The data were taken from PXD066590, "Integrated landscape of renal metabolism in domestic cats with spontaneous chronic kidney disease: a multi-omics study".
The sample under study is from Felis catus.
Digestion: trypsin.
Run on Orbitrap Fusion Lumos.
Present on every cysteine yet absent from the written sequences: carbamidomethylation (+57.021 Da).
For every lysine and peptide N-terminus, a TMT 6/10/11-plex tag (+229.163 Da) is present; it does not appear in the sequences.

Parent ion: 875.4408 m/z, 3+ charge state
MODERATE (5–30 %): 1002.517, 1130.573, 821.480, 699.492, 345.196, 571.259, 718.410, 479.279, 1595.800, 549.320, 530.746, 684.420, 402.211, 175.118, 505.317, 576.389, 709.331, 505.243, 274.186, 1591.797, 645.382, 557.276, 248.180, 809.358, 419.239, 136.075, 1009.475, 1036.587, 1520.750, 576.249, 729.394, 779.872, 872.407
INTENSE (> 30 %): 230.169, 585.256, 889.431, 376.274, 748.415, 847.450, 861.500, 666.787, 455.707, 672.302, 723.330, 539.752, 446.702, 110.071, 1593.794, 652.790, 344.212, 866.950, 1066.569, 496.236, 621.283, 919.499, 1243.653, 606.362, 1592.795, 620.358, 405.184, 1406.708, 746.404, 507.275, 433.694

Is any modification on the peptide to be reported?
No, there is none to report.

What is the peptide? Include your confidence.
DPDDHTVCYLLFANQTEK
Match probability: 0.99

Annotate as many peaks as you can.
y_1: 376.274
y_2: 505.317
y_3: 606.362
y_6: 919.499
y_7: 1066.569
b_1: 345.196
b_3: 557.276
b_4: 672.302
b_5: 809.358
b_5++: 405.184
b_6++: 455.707
b_7: 1009.475
b_7++: 505.243
b_8++: 585.256
b_9++: 666.787
b_10++: 723.330
b_11++: 779.872
b_6-H2O++: 446.702
b_7-H2O++: 496.236
b_8-H2O++: 576.249
imm. H: 110.071
imm. Y: 136.075
whole tag: 230.169

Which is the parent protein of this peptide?
NADH-cytochrome b5 reductase (CYB5R3, A0A1W7GKK0), residues 174 to 191.

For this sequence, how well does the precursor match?
The theoretical m/z is 875.4404, which gives an error of +0.4 ppm.